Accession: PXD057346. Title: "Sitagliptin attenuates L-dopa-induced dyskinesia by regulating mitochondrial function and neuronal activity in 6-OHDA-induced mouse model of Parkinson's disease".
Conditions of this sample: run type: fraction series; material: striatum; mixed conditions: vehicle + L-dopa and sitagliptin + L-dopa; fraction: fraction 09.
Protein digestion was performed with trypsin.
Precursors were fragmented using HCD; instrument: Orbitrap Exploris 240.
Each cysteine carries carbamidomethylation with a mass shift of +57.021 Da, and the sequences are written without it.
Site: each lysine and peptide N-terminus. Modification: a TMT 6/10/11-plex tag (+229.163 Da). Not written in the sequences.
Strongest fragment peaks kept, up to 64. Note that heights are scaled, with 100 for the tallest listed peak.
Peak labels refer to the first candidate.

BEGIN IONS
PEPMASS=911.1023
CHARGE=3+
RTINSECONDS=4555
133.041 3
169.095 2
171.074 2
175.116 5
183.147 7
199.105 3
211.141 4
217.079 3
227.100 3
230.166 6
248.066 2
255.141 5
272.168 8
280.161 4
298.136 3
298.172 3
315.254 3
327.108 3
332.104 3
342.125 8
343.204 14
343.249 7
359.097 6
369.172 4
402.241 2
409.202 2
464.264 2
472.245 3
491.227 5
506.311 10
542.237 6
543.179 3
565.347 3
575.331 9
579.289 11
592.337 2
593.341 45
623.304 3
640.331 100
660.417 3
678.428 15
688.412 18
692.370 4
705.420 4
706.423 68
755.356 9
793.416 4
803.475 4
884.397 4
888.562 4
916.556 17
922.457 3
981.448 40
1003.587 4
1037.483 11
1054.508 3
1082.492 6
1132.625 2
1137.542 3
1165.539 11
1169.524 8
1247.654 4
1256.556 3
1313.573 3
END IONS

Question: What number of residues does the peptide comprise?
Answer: The peptide is 25 residues long.

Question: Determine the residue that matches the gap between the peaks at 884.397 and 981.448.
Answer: Difference 97.051, in line with proline (P) (residue mass 97.053).

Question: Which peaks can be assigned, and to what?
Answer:
| m/z | ion |
|---|---|
| 175.12 | y1 |
| 272.17 | y2 |
| 343.20 | y3 |
| 472.25 | y4 |
| 640.33 | y6 |
| 755.36 | y7 |
| 884.40 | y8 |
| 981.45 | y9 |
| 491.23 | y9^2+ |
| 1082.49 | y10 |
| 1169.52 | y11 |
| 1256.56 | y12 |
| 1313.57 | y13 |
| 343.25 | b1 |
| 506.31 | b2 |
| 593.34 | b3 |
| 706.42 | b4 |
| 803.48 | b5 |
| 916.56 | b6 |
| 1003.59 | b7 |
| 1132.63 | b8 |
| 1247.65 | b9 |
| 255.14 | y2-NH3 |
| 623.30 | y6-NH3 |
| 575.33 | b3-H2O |
| 688.41 | b4-H2O |
| 315.25 | a1 |
| 565.35 | a3 |
| 678.43 | a4 |
| 888.56 | a6 |
| 169.10 | internal-PA |
| 183.15 | internal-IP-CO |
| 199.11 | internal-TP |
| 211.14 | internal-IP |
| 217.08 | internal-SE |
| 227.10 | internal-PE |
| 280.16 | internal-SIP-H2O |
| 298.14 | internal-PAE |
| 298.17 | internal-SIP |
| 332.10 | internal-SED |
| 342.13 | internal-PED |
| 369.17 | internal-PAEA |
| 542.24 | internal-PISED |
| 230.17 | intact tag |

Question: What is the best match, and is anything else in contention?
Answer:
#1 IYSIPISEDGGGGSSTPEDPAEAPR (confidence 99%)

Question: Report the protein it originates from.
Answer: Brevican core protein (Bcan, Q61361), residues 400 to 424.

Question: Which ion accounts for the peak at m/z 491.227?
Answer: The peak at m/z 491.227 is y9^2+: the last 9 residues (PEDPAEAPR), charge 2+.

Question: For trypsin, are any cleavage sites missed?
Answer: None were missed.